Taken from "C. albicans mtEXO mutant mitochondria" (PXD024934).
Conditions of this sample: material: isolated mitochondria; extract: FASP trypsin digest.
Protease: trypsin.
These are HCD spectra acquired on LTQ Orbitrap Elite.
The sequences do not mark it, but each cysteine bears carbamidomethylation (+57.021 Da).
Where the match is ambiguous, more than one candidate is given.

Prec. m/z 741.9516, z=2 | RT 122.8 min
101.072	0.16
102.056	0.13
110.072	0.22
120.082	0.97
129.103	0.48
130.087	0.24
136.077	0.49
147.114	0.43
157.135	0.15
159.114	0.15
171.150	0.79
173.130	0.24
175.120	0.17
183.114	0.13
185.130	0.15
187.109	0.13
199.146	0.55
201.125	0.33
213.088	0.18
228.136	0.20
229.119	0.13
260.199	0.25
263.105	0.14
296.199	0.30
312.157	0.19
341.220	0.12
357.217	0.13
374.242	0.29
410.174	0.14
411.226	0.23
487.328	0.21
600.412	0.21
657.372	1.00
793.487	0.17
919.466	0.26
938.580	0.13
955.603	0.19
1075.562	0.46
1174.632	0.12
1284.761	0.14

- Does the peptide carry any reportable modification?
  No, none to report.

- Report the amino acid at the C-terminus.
  It is lysine (K).

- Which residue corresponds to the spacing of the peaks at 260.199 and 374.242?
  The spacing comes out at 114.043. That corresponds to asparagine (N), residue mass 114.043.

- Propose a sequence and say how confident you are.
  1. VVETVQQVLINLK (confident, 99%)

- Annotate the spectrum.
  171.150 a2, 199.146 b2, 129.103 y1-H2O, 147.114 y1, 374.242 y3, 260.199 y2, 130.087 y1-NH3, 411.226 b4-H2O, 600.412 y5, 487.328 y4, 955.603 y8, 101.072 imm Q, 1284.761 y11, 102.056 imm E, 938.580 y8-NH3, 357.217 y3-NH3, 341.220 internal-QVL

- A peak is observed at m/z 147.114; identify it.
  The peak at m/z 147.114 is y1: the last residue (K), charge 1+.

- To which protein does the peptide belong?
  Uncharacterized protein (CAALFM_CR00310CA, A0A1D8PRQ2), residues 140 to 152.

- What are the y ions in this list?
  y1, y2, y3, y4, y5, y8 and y11.

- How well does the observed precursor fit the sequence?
  Taking 741.9481 as the calculated m/z, the error equals +4.7 ppm.